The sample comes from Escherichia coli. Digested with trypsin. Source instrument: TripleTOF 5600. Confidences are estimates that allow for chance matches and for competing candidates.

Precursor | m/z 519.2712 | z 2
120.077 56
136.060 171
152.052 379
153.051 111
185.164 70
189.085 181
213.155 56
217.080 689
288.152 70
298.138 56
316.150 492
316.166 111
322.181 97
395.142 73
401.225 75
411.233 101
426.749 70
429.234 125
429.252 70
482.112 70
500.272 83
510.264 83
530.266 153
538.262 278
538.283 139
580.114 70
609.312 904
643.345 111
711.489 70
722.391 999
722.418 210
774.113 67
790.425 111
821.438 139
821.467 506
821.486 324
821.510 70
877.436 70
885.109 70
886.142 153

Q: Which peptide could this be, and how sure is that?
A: SEVLASEFR
ID confidence: fairly high
Close rivals: none in contention

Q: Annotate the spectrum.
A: a2 189.085 | b2 217.080 | a3 288.152 | b3-H2O 298.138 | b3 316.150 | y7^2 411.233 | b4 429.234 | b5 500.272 | prec-H2O^2 510.264 | y4 538.262 | y6 722.391 | y7 821.438

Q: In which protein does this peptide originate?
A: Uncharacterized electron transport protein YkgF (ykgF, P77536), residues 299 to 307.

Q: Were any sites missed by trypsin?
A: No.